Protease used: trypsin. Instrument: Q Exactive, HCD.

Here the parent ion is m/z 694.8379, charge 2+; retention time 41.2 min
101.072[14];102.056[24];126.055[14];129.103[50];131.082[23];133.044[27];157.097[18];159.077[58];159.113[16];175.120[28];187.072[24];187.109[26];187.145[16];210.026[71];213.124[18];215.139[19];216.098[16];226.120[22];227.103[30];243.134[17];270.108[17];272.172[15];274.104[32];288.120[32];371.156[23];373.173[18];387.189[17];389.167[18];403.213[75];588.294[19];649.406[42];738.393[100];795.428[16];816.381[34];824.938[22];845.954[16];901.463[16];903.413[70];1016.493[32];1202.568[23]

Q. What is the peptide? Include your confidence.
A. VSGELSNNGQPMR (almost certain)

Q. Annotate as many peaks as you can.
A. 175.12 is y1; 403.21 is y3; 588.29 is y5; 816.38 is y7; 903.41 is y8; 1016.49 is y9; 1202.57 is y11; 187.11 is b2; 373.17 is b4; 226.12 is b3-H2O; 159.11 is a2; 274.10 is internal-SGE; 387.19 is internal-SGEL; 101.07 is Q immonium; 102.06 is E immonium

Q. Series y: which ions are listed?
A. y1, y3, y5, y7, y8, y9 and y11.